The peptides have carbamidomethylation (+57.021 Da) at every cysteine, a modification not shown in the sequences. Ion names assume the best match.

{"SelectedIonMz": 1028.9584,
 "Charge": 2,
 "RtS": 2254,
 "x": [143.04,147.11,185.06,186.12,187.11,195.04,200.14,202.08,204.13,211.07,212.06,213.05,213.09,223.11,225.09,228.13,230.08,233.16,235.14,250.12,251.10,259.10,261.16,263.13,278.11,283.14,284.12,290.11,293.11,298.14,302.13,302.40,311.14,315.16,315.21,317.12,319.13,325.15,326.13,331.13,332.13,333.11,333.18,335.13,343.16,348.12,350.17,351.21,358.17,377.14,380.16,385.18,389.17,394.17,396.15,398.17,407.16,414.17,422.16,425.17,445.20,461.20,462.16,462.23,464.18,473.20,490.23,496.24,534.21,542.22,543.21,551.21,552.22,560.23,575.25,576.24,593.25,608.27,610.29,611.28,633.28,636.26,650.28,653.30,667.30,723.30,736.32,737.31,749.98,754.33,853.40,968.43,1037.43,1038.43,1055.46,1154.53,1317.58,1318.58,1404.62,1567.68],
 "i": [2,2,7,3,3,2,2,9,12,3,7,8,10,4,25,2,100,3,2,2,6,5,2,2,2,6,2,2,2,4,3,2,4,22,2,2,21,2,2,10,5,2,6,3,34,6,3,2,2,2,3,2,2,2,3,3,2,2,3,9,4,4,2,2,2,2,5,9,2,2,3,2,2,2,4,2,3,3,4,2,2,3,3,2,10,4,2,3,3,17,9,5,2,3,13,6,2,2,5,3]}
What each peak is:
y1 +K: 147.11
y2 +G: 204.13
y3 +E: 333.18
y4 +Y: 496.24
y6 +GN: 667.30
y7 +S: 754.33
y8 +V: 853.40
y9 +D: 968.43
y10 +S: 1055.46
y11 +V: 1154.53
y12 +Y: 1317.58
y13 +S: 1404.62
y14 +Y: 1567.68
b2 +DN: 230.08
b3 +I: 343.16
b4 +F: 490.23
y2-H2O: 186.12
y2-NH3: 187.11
y5-NH3: 593.25
y6-NH3: 650.28
y7-H2O: 736.32
y7-NH3: 737.31
y10-NH3: 1038.43
b2-H2O: 212.06
b2-NH3: 213.05
b3-H2O: 325.15
b3-NH3: 326.13
b4-NH3: 473.20
b6-NH3: 723.30
a2: 202.08
a3: 315.16
a4: 462.23
int NI-CO: 200.14
int YS-CO: 223.11
int NI: 228.13
int IF-CO: 233.16
int NY-CO: 250.12
int YS: 251.10
int SGN: 259.10
int IF: 261.16
int NY: 278.11
int FY-CO: 283.14
int VSD-H2O: 284.12
int YE: 293.11
int VSD: 302.13
int FY: 311.14
int GNY: 335.13
int SYV: 350.17
int VSGN: 358.17
int FYS-H2O: 380.16
int SDVS: 389.17
int YSY-H2O: 396.15
int FYS: 398.17
int NYE: 407.16
int YSY: 414.17
int SGNY: 422.16
int GNYE: 464.18
y12 13C: 1318.58
Best candidate: DNIFYSYVSDVSGNYEGK
Certainty: 0.99
Lower-ranked matches: -
Modifications: none | Calculated mass: 2055.9062 Da | Precursor error: -1.9 ppm | Bond coverage: 15 of 17 | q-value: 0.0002 | Protein: Clustered mitochondria protein 1 (CLU1, Q03690) | Protein positions: 426-443 | Protein's organism: Saccharomyces cerevisiae | Precursor neutral mass: 2055.902 Da

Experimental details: The sample was sourced from Saccharomyces cerevisiae. Protease used: trypsin. The instrument was Q Exactive HF, and the fragmentation method was HCD.